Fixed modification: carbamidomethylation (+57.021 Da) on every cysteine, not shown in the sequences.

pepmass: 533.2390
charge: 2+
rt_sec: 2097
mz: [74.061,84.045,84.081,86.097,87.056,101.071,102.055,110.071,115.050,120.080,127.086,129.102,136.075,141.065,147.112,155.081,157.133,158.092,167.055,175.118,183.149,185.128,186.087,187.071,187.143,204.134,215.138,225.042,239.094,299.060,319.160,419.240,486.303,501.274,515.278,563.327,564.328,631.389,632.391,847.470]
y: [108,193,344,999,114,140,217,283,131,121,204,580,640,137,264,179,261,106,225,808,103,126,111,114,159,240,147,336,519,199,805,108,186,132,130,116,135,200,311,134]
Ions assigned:
ion	m/z
y1 +R	175.118
b2 +GP	155.081
y1-NH3	158.092
a2	127.086
imm T	74.061
imm N	87.056
imm Y	136.075
Peptide matches: {"GPGTNWYDR": 0.90}
PTMs: none
Elemental formula: C47H64N14O15
Precursor mass error: -3.9 ppm
Share of listed intensity explained: 21%
Bond coverage: 2 of 8
Protein match: T6SS Phospholipase effector Tle1-like catalytic domain-containing protein (NITMOv2_1396, A0A0K2GA44)
Taxon: Nitrospira moscoviensis
Observed mass: 1064.463 Da

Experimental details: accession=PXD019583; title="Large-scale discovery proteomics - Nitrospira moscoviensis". Sample species: Nitrospira moscoviensis. The peptides result from digestion with trypsin. Measurements were performed with Q Exactive as the instrument.